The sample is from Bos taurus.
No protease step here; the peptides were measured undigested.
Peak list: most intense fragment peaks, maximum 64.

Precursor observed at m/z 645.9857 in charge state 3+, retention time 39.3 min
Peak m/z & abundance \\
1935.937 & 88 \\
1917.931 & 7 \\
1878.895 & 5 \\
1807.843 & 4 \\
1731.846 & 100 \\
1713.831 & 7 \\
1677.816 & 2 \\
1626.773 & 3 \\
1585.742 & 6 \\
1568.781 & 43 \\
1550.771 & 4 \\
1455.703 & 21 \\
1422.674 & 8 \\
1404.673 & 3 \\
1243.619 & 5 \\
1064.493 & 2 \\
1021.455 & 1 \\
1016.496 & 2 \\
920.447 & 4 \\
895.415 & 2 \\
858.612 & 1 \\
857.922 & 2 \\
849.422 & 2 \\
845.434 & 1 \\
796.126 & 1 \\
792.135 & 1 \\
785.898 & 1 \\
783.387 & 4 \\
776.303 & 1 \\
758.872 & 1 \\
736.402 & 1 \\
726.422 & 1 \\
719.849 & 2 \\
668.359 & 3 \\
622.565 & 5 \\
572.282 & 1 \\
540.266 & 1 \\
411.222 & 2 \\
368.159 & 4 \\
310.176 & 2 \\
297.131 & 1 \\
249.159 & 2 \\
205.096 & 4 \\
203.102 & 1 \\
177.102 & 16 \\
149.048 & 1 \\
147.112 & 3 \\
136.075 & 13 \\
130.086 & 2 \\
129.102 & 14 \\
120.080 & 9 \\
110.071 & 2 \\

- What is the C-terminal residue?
  Lysine, K.

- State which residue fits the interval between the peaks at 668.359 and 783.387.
  The spacing comes out at 115.028. That corresponds to aspartate (D), residue mass 115.027.

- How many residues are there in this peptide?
  15 residues in total.

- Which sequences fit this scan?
  GFYIYRLCHDKETYK
Probability: 0.99

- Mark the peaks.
    147.112 y1
  310.176 y2
  411.222 y3
  540.266 y4
  668.359 y5
  783.387 y6
  920.447 y7
  1455.703 y11
  1568.781 y12
  1731.846 y13
  1878.895 y14
  205.096 b2
  368.159 b3
  1016.496 b8
  1626.773 b13
  895.415 b14^2
  129.102 y1-18
  130.086 y1-17
  719.849 y11-17^2
  1550.771 y12-18
  1713.831 y13-18
  857.922 y13-17^2
  177.102 a2
  1935.937 parent
  110.071 Imm-H
  120.080 Imm-F
  136.075 Imm-Y

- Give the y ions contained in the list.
  y1, y2, y3, y4, y5, y6, y7, y11, y12, y13 and y14.

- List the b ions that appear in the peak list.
  b2, b3, b8, b13 and b14.